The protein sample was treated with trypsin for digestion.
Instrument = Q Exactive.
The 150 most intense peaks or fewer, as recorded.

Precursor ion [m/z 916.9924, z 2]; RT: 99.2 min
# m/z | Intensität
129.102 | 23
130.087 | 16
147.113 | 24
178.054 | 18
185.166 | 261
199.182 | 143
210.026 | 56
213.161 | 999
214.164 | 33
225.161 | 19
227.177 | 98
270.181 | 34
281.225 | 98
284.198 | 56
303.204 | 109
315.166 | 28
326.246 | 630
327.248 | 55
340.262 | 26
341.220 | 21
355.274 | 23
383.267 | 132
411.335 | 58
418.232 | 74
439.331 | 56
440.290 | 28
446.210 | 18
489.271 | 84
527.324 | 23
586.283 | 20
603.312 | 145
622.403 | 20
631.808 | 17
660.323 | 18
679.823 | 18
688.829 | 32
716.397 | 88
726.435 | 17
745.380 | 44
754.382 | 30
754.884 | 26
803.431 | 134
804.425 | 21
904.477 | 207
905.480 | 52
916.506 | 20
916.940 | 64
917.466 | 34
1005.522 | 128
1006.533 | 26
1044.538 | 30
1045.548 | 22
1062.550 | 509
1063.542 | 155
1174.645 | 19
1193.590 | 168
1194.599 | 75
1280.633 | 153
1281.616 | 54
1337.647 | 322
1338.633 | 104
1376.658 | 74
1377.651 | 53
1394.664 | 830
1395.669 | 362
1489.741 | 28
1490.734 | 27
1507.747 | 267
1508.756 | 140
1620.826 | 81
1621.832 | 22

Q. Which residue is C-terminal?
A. That is lysine (K).

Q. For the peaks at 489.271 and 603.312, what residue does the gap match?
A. The gap equals 114.041 and corresponds to asparagine (N), which has a residue mass of 114.043.

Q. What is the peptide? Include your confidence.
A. LVILGGSMGTTSLNADGVK
Posterior probability: 99%

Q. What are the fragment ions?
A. y1-H2O at 129.10; y1-NH3 at 130.09; y1 at 147.11; a2 at 185.17; internal-IL-CO at 199.18; b2 at 213.16; b2 isotope at 214.16; internal-IL at 227.18; internal-ILG at 284.20; y3 at 303.20; internal-SLN at 315.17; b3 at 326.25; b3 isotope at 327.25; internal-ILGG at 341.22; internal-VILG at 383.27; a4 at 411.34; y4 at 418.23; b4 at 439.33; y5 at 489.27; y6-NH3 at 586.28; y6 at 603.31; b7-H2O at 622.40; y13-H2O++ at 631.81; y14-H2O++ at 660.32; y15-H2O++ at 688.83; y7 at 716.40; y16-H2O++ at 745.38; y16++ at 754.38; y16++ isotope at 754.88; y8 at 803.43; y9 at 904.48; y9 isotope at 905.48; y10 at 1005.52; y10 isotope at 1006.53; y11-H2O at 1044.54; y11-H2O isotope at 1045.55; y11 at 1062.55; y12 at 1193.59; y12 isotope at 1194.60; y13 at 1280.63; y14 at 1337.65; y15-H2O at 1376.66; y15-H2O isotope at 1377.65; y15 at 1394.66; y15 isotope at 1395.67; y16-H2O at 1489.74; y16-H2O isotope at 1490.73; y16 at 1507.75; y16 isotope at 1508.76; y17 at 1620.83; y17 isotope at 1621.83

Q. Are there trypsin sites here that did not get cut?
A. Missed cleavages: none.